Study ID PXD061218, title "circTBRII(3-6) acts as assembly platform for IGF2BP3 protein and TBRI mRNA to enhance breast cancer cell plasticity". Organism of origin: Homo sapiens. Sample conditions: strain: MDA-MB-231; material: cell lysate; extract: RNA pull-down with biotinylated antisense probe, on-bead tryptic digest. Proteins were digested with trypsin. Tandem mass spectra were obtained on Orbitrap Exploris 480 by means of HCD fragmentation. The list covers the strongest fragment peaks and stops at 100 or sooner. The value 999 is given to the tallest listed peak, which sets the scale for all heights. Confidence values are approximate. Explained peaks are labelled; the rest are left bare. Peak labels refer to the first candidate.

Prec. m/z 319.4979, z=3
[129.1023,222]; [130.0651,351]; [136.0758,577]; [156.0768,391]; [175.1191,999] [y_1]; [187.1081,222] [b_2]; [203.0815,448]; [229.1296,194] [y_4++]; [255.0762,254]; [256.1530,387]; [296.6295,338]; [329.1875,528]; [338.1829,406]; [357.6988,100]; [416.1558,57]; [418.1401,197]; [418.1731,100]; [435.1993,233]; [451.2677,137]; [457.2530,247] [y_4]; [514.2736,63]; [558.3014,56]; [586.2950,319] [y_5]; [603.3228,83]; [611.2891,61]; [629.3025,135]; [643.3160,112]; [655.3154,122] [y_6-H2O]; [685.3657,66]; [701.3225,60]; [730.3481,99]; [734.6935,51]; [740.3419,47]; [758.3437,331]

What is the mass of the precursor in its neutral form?
955.472 Da, calculated as (m/z − 1.00728) × 3.

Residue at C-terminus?
R = arginine.

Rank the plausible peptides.
VSPSEQGPR [confident]